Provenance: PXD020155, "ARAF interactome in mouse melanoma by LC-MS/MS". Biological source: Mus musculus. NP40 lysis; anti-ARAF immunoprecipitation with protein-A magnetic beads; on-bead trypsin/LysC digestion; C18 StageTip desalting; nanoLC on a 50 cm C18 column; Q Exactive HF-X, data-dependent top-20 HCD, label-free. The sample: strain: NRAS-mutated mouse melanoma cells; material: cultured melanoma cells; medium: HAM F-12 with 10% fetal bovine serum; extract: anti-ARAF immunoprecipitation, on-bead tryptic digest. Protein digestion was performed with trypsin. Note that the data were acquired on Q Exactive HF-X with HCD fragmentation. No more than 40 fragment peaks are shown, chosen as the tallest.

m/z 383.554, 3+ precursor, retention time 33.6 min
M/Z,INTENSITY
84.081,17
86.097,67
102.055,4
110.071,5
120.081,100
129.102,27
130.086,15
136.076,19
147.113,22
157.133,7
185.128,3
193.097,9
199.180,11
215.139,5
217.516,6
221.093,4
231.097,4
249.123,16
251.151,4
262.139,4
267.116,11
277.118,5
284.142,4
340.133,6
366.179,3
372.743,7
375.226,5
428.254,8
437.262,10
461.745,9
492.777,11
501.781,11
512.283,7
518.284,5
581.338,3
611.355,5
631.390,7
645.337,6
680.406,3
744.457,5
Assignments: 84.08 (imm. K-NH3), 86.10 (imm. L/I), 102.06 (imm. E), 110.07 (imm. H), 120.08 (imm. F), 129.10 (y1-H2O), 130.09 (y1-NH3), 147.11 (y1), 199.18 (a2), 249.12 (int FE-CO), 277.12 (int FE), 461.75 (y7^2+), 492.78 (b8-H2O^2+), 501.78 (b8^2+), 518.28 (y8^2+), 631.39 (b5)
Leading candidate: LIFEKFSHK - 65% / LARIGDTKM(ox)K - 5%
Another sequence also explains some of the peaks.
Neutral mass: 1147.640 Da